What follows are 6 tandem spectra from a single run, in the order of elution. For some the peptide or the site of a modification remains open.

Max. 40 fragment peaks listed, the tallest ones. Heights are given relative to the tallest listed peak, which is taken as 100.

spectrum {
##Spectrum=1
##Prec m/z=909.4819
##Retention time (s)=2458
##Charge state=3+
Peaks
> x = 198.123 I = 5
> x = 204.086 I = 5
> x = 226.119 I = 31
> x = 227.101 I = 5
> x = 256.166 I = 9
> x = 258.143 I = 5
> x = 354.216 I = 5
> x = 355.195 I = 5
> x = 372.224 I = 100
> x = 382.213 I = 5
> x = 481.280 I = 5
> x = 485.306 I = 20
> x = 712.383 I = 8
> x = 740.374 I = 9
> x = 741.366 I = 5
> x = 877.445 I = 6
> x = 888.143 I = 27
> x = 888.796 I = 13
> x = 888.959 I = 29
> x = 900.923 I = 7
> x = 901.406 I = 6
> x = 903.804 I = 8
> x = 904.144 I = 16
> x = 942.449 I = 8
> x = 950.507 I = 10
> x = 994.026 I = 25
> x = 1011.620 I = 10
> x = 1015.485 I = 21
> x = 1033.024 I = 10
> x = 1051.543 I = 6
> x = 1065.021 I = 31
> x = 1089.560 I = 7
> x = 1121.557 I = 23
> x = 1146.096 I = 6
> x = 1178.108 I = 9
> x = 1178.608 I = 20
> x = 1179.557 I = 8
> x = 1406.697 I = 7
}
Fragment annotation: y3 +PQK = 372.224; y4 +I = 485.306; y9 = 1011.620; y16++ = 888.959; y18++ +PI = 994.026; b3 +AIA = 256.166; b7 = 740.374; b9 +PI = 950.507; b19++ = 1015.485; b20++ +V = 1065.021; b21++ +I = 1121.557; b22++ +I = 1178.108; y2-NH3 = 258.143; y3-NH3 = 355.195; b18-H2O++ = 942.449; a7 = 712.383; precursor-CH4SO+++ = 888.143; precursor-NH3+++ = 903.804; int(PQ-CO) = 198.123; int(PQ) = 226.119; precursor-NH3+++ M+1 = 904.144; b22++ M+1 = 1178.608
Hits: {"AIAIM[Oxidation]SHPIPNTNDSHSVQVIIPQK": "probable"}
Modified residues: oxidation on M5; Measured neutral mass: 2725.424 Da

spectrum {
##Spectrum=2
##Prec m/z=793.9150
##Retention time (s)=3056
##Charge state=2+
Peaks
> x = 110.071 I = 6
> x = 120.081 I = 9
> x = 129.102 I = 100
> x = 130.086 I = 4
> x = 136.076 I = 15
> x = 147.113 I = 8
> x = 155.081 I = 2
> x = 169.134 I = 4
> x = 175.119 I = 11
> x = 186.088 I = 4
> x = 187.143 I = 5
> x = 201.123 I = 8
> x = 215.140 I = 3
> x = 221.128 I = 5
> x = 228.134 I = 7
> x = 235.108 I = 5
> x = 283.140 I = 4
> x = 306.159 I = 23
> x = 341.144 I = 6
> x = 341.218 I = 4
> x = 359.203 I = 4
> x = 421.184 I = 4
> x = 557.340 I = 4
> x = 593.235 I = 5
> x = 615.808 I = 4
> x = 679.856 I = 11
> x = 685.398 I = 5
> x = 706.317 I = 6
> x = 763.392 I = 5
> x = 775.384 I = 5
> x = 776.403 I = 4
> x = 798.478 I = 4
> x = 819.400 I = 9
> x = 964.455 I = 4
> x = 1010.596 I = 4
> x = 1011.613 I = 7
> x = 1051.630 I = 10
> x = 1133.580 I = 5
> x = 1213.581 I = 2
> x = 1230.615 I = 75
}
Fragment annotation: y1 +R = 175.119; y2 +M = 306.159; y3 +D = 421.184; y5 +GD = 593.235; y6 +L = 706.317; y7 +L = 819.400; y10 +SNI = 1133.580; y11 +P = 1230.615; y11++ = 615.808; y12++ +K = 679.856; b10 = 1051.630; y11-NH3 = 1213.581; a2 = 201.123; int(NI) = 228.134; int(NIL) = 341.218
Hits: {"DLKPSNILLGDDMR": "secure"}
Modified residues: none; Measured neutral mass: 1585.815 Da

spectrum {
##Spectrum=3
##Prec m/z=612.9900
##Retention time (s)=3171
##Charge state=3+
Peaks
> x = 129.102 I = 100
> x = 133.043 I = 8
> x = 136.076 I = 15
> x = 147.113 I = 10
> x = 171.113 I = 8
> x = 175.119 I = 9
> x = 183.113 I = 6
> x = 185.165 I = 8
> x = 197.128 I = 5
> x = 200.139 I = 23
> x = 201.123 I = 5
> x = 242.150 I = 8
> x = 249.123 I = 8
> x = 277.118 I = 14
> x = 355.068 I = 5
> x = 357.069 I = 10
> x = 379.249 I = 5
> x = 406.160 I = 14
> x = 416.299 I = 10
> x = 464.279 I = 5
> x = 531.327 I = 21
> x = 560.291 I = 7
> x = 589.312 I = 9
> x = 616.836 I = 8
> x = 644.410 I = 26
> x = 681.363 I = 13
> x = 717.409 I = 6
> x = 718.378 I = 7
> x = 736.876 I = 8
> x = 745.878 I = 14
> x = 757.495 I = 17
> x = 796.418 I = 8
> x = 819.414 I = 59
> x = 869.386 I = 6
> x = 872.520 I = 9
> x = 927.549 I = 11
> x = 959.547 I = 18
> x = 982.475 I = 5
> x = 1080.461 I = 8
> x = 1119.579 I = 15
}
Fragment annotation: y1 +K = 147.113; y3 +RL = 416.299; y4 +D = 531.327; y5 +I = 644.410; y6 +L = 757.495; y6++ = 379.249; y7 +D = 872.520; y8 +S = 959.547; y9 +C[Carbamidomethyl] = 1119.579; y9++ = 560.291; y10++ +L = 616.836; y11++ +E = 681.363; y12++ +E = 745.878; y13++ +F = 819.414; y14+++ +K = 589.312; b2 +AK = 200.139; b6 = 718.378; b9 +C[Carbamidomethyl]SD = 1080.461; y1-H2O = 129.102; y12-H2O++ = 736.876; b2-NH3 = 183.113; int(FE-CO) = 249.123; int(FE) = 277.118; int(FEE) = 406.160; immonium C(cam) = 133.043
Hits: {"AKFEELC[Carbamidomethyl]SDLIDRLK": "uncertain", "AKFEELC[Carbamidomethyl]SDLLDRLK": "uncertain"}
Mass alone cannot separate the I and L versions.
Measured neutral mass: 1835.948 Da

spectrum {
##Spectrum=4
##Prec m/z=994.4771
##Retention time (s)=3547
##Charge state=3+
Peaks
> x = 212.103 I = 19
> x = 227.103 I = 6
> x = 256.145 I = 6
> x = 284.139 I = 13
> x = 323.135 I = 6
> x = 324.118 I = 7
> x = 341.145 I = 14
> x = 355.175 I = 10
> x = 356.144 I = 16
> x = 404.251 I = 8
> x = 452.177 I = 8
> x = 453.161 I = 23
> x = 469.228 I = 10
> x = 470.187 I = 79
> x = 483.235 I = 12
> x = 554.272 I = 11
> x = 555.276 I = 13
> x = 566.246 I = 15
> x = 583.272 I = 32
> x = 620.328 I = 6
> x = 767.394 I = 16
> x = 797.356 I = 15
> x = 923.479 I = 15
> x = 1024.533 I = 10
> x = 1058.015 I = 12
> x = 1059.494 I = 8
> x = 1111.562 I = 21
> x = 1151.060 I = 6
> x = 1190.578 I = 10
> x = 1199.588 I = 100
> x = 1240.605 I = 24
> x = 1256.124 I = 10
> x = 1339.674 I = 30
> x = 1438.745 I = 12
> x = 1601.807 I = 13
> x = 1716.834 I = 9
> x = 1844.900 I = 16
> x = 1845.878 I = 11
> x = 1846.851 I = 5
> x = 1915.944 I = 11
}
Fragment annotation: y3 +KEK = 404.251; y5 +TD = 620.328; y6 +F = 767.394; y8 +GV = 923.479; y9 +T = 1024.533; y10 +S = 1111.562; y11 +E = 1240.605; y12 +V = 1339.674; y13 +V = 1438.745; y14 +Y = 1601.807; b2 +NP = 212.103; int(PWA) = 355.175
Hits: {"NPDEIPWAEAGAEYVVESTGVFTDKEK": "probable"}
Modified residues: none; Measured neutral mass: 2980.409 Da

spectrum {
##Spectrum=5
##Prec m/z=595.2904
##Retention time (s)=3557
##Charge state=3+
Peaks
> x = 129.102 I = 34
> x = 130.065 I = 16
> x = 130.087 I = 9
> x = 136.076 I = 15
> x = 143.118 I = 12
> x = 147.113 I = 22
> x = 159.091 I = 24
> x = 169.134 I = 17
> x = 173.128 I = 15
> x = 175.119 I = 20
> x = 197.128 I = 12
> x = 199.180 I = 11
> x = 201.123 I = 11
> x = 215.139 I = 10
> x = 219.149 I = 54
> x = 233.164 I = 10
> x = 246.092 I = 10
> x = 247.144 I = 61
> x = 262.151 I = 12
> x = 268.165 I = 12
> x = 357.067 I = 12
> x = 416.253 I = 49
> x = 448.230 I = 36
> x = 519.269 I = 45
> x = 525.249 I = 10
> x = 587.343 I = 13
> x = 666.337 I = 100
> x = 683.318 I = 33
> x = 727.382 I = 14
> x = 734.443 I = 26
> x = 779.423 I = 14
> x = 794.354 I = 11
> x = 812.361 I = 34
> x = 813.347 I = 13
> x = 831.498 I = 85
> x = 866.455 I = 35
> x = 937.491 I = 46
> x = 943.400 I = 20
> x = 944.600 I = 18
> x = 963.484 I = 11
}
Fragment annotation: y1 +R = 175.119; y2 +S = 262.151; y3 +W = 448.230; y4 +A = 519.269; y5 +F = 666.337; y6 +I = 779.423; y7 +S = 866.455; y8 +A = 937.491; immonium W = 159.091
Hits: {"GGETSTNSIASIFAWSR": "secure"}
Modified residues: none; Measured neutral mass: 1782.849 Da

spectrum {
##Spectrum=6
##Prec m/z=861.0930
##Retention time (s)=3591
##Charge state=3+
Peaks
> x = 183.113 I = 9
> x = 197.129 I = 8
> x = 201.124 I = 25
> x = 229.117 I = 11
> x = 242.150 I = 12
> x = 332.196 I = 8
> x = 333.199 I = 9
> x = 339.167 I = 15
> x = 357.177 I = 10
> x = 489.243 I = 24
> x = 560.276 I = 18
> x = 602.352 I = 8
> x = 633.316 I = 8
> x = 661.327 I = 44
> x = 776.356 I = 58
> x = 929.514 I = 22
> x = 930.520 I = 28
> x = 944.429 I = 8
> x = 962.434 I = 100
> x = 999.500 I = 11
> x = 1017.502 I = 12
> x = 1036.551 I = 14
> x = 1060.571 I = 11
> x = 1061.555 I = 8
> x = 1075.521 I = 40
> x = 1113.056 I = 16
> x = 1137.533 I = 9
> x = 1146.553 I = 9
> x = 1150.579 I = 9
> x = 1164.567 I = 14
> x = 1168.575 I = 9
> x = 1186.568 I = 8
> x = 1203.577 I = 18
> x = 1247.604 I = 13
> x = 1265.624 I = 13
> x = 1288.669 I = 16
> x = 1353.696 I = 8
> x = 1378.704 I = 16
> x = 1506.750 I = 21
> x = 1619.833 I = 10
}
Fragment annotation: y4 = 489.243; y5 +A = 560.276; y6 +T = 661.327; y7 +D = 776.356; y8 +W = 962.434; y9 +I = 1075.521; y10 +Q = 1203.577; y18++ = 1113.056; b2 +EV = 229.117; b3 +Q = 357.177; b8 = 1017.502; b9 +F = 1164.567; b10 +T = 1265.624; b10++ = 633.316; b11 +L = 1378.704; b12 +Q = 1506.750; b13 +I = 1619.833; y8-H2O = 944.429; y19-NH3++ = 1168.575; b3-H2O = 339.167; b8-H2O = 999.500; b9-H2O = 1146.553; b10-H2O = 1247.604; a2 = 201.124; int(LQ) = 242.150
Hits: {"EVQFEDRLFTLQIWDTAGQER": "secure"}
Modified residues: none; Measured neutral mass: 2580.257 Da

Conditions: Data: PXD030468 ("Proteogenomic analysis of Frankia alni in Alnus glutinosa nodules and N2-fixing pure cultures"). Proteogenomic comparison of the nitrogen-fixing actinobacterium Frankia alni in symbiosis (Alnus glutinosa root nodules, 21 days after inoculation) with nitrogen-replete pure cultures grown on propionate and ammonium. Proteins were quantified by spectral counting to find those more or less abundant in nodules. Sample details: organism: Frankia alni; strain: ACN14a. Proteins were digested with trypsin. The instrument in this experiment was Q Exactive HF.